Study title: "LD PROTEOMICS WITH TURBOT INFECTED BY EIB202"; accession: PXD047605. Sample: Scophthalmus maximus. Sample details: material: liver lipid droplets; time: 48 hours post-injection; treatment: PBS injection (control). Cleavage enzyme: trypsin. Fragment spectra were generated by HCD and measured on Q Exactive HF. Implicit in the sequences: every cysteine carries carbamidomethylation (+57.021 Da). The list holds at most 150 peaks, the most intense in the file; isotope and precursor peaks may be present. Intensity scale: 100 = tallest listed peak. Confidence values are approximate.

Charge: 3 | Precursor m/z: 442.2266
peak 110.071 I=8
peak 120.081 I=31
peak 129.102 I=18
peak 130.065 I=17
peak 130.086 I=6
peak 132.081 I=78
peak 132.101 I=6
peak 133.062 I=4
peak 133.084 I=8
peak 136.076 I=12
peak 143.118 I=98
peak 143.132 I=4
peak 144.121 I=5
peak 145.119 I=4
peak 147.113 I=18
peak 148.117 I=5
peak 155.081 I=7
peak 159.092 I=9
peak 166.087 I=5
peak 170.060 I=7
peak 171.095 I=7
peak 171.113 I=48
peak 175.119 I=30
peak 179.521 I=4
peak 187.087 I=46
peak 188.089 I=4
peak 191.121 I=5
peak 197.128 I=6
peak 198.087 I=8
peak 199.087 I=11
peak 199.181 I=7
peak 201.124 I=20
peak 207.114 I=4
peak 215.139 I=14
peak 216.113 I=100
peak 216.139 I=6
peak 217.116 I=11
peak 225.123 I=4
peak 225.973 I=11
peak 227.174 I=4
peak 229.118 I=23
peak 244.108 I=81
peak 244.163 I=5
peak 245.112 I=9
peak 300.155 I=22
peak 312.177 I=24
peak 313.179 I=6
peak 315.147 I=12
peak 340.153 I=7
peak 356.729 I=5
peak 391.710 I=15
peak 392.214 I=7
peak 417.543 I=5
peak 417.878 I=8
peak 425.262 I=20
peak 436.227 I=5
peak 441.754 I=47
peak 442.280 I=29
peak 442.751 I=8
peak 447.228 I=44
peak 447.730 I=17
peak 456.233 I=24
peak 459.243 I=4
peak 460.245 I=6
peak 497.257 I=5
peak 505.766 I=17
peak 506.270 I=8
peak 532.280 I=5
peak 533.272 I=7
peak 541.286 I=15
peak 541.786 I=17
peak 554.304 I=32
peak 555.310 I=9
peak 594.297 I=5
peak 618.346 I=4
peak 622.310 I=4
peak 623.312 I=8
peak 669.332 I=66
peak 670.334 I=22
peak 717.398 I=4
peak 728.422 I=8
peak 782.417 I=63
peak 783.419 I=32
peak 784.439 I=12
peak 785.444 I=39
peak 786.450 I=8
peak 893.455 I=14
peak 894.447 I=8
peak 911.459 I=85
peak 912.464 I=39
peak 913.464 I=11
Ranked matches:
1. GWAVELDELHR (99%)
Formula: C59H89N17O18; Theoretical neutral mass: 1323.6571 Da; Precursor error: +0.6 ppm; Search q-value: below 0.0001
Labelled peaks: 175.119 -> y1, 312.177 -> y2, 425.262 -> y3, 554.304 -> y4, 669.332 -> y5, 782.417 -> y6, 391.710 -> y6++, 911.459 -> y7, 456.233 -> y7++, 505.766 -> y8++, 541.286 -> y9++, 244.108 -> b2, 315.147 -> b3, 893.455 -> y7-H2O, 447.228 -> y7-H2O++, 497.257 -> y8-NH3++, 532.280 -> y9-H2O++, 216.113 -> a2, 436.227 -> parent-H2O+++, 143.118 -> internal-AV-CO, 171.113 -> internal-AV, 201.124 -> internal-VE-CO, 229.118 -> internal-VE, 300.155 -> internal-AVE, 110.071 -> imm. H, 159.092 -> imm. W, 144.121 -> internal-AV-CO M+1, 217.116 -> a2 M+1, 245.112 -> b2 M+1, 313.179 -> y2 M+1, 392.214 -> y6++ M+1, 447.730 -> y7-H2O++ M+1, 506.270 -> y8++ M+1, 541.786 -> y9++ M+1, 555.310 -> y4 M+1, 670.334 -> y5 M+1, 783.419 -> y6 M+1, 912.464 -> y7 M+1, 913.464 -> y7 M+2